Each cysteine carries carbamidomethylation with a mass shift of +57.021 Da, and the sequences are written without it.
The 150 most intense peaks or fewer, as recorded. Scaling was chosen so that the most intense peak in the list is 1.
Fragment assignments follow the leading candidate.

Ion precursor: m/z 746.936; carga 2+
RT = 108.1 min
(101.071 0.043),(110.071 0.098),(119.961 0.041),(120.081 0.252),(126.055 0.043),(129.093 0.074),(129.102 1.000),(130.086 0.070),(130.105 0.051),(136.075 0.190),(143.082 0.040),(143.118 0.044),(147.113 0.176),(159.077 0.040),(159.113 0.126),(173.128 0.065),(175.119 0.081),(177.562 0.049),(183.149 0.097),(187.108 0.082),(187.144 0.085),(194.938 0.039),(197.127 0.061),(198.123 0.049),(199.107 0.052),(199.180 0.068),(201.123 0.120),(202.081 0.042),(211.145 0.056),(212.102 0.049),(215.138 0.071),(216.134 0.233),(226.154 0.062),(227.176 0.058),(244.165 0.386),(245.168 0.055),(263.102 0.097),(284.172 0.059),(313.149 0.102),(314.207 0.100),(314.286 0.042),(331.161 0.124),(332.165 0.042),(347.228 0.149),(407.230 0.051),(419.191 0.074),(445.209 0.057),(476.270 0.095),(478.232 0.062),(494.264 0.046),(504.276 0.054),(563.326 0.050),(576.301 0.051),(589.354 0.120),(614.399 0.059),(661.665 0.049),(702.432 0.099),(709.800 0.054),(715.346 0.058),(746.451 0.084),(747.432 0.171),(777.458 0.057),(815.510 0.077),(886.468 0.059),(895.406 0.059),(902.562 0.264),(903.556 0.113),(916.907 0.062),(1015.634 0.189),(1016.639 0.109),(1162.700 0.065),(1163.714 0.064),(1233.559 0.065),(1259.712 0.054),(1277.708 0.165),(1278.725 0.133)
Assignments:
mz,ion
120.081,immonium F
129.102,y1-H2O
130.086,y1-NH3
130.105,y1-H2O M+1
147.113,y1
198.123,b2-H2O
199.107,b2-NH3
216.134,b2
313.149,b3-H2O
314.207,internal LSL
331.161,b3
332.165,b3 M+1
347.228,y3
476.270,y4
478.232,b4
504.276,internal KDFL
589.354,y5
702.432,y6
815.510,y7
902.562,y8
1015.634,y9
1016.639,y9 M+1
1162.700,y10
1259.712,y11-H2O
Suggested sequence: SKDFLSLLLESLK
Confidence in the match: 0.99
Molecular formula: C69H117N15O21
Monoisotopic mass: 1491.8548 Da
Share of listed intensity explained: 47%
Bond coverage: 10 of 12
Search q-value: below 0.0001
Taxon: Homo sapiens
Neutral mass: 1491.857 Da
Residues whose order the peaks leave open: S1-K2, S11-L12

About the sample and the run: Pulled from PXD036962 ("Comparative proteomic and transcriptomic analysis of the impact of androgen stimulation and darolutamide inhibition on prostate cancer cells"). Organism(s): Homo sapiens. Sample details: strain: VCaP; material: prostate cancer cell line. Protein cleavage by trypsin. Spectra from Q Exactive Plus, fragmentation method HCD.